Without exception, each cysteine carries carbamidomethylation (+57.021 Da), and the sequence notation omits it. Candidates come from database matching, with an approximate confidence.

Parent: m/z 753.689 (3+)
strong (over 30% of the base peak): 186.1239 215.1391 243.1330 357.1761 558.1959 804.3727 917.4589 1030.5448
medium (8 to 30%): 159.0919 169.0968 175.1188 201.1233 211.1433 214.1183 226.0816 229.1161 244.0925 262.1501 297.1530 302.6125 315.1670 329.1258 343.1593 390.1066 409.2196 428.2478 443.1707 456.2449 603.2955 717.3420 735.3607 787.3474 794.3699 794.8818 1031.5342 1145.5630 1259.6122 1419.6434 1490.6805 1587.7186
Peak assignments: 175.1188 [y1+ +R]; 262.1501 [y2+ +S]; 409.2196 [y3+ +F]; 603.2955 [y5+ +GH]; 717.3420 [y6+ +N]; 804.3727 [y7+ +S]; 917.4589 [y8+ +I]; 1030.5448 [y9+ +I]; 1145.5630 [y10+ +D]; 1259.6122 [y11+ +N]; 1419.6434 [y12+ +C]; 1490.6805 [y13+ +A]; 1587.7186 [y14+ +P]; 794.3699 [y14++]; 243.1330 [b2+ +LE]; 357.1761 [b3+ +N]; 456.2449 [b4+ +V]; 787.3474 [y7-NH3+]; 215.1391 [a2+]; 428.2478 [a4+]; 169.0968 [int(PA)]; 186.1239 [int(NV-CO)]; 201.1233 [int(VT)]; 214.1183 [int(NV)]; 226.0816 [int(EN-H2O)]; 229.1161 [int(DI)]; 244.0925 [int(EN)]; 297.1530 [int(NVT-H2O)]; 315.1670 [int(NVT)]; 329.1258 [int(PAC)]; 343.1593 [int(ENV)]; 390.1066 [int(CND)]; 443.1707 [int(PACN)]; 558.1959 [int(PACND)]
Peptide call: LENVTDPACNDIISNGHFSR
Certainty: 0.99
PTMs: only the fixed ones | Formula: C94H147N29O34S | Bond coverage: 16 of 19 | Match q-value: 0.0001 | Protein's organism: Saccharomyces cerevisiae | Neutral mass: 2258.045 Da | Stretches of unproven order: L1-E2, T5-D6, G16-H17

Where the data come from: Derived from Saccharomyces cerevisiae. Recorded for this sample: strain: BY4741; material: anti-HA immunoprecipitate of cell lysate; genotype: rub1 deletion expressing HA-tagged P. falciparum NEDD8; treatment: anti-HA immunoprecipitation; medium: YPD; extract: in-gel tryptic digest. The proteins were cleaved with trypsin. The instrument in this experiment was Q Exactive HF; ions were fragmented by HCD.